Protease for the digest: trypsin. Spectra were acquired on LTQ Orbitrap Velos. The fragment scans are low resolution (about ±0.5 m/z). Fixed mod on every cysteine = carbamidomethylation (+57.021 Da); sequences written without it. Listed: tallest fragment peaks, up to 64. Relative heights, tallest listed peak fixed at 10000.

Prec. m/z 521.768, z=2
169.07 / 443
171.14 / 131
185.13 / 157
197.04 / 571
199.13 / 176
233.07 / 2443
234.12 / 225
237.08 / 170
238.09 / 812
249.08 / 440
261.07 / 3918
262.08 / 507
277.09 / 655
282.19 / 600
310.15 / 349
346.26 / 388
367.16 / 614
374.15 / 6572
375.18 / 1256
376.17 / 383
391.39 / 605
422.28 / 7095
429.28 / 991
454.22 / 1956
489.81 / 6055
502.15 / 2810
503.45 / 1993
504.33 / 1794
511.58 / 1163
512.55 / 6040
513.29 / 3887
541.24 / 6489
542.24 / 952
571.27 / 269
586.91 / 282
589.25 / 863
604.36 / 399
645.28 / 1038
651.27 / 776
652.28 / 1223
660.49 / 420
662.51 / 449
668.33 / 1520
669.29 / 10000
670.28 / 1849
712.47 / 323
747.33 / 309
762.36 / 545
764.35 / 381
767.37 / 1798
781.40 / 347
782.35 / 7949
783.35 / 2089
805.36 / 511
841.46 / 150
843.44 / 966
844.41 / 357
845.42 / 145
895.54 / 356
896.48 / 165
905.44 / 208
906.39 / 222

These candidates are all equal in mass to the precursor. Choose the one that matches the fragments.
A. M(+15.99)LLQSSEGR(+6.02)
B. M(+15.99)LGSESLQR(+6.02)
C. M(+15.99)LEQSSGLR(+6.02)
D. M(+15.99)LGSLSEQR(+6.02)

A
Matched b and y ions by option: 13 for A, 5 for B, 4 for C and 4 for D.

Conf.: confident, 99%
Identified fragments: 233.07 a(2); 238.09 y(2); 261.07 b(2); 346.26 a(3); 367.16 y(3); 374.15 b(3); 375.18 b(3) isotope; 454.22 y(4); 502.15 b(4); 512.55 precursor-H2O++; 541.24 y(5); 542.24 y(5) isotope; 571.27 b(5)-H2O; 589.25 b(5); 651.27 y(6)-H2O; 652.28 y(6)-NH3; 669.29 y(6); 670.28 y(6) isotope; 764.35 y(7)-H2O; 782.35 y(7); 783.35 y(7) isotope; 805.36 b(7); 895.54 y(8); 896.48 y(8) isotope